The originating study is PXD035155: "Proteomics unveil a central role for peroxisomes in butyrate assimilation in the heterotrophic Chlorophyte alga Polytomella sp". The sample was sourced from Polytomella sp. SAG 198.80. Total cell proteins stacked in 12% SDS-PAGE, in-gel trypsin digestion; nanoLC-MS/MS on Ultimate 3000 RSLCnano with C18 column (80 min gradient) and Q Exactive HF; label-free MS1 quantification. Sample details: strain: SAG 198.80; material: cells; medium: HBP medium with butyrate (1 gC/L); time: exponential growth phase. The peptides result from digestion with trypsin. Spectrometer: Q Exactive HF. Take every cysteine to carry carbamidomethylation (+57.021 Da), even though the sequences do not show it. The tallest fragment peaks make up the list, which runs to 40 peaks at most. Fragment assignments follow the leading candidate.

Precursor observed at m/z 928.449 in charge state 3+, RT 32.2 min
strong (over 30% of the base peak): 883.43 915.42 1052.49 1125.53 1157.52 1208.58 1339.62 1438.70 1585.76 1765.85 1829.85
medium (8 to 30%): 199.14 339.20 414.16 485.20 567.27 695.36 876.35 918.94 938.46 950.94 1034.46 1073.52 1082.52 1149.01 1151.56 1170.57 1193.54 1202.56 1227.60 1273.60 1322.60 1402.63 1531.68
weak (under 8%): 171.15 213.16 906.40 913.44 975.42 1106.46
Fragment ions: y5 567.27 | y6 +K 695.36 | y8 +NE 938.46 | y9 +N 1052.49 | y10 +V 1151.56 | y11 +G 1208.58 | y12 +M 1339.62 | y13 +V 1438.70 | y14 +F 1585.76 | y16 +PM(ox) 1829.85 | y16^2+ 915.42 | y17^2+ +A 950.94 | y21^2+ 1157.52 | b2 +VV 199.14 | y12-NH3 1322.60 | y16-CH4SO 1765.85 | y16-CH4SO^2+ 883.43 | y21-CH4SO^2+ 1125.53 | y21-NH3^2+ 1149.01 | a2 171.15 | internal-VI 213.16 | internal-PSND 414.16 | internal-PSNDA 485.20
Hits:
1) VVISAPSNDAPM(ox)FVMGVNNEKYDAAK (0.99)
Mods: oxidation on M12; Backbone bonds with an ion: 13 of 25; Precursor neutral mass: 2782.325 Da; Order taken from the database: I3-A5, P6-D9, P11-M12, N19-E20, Y22-K26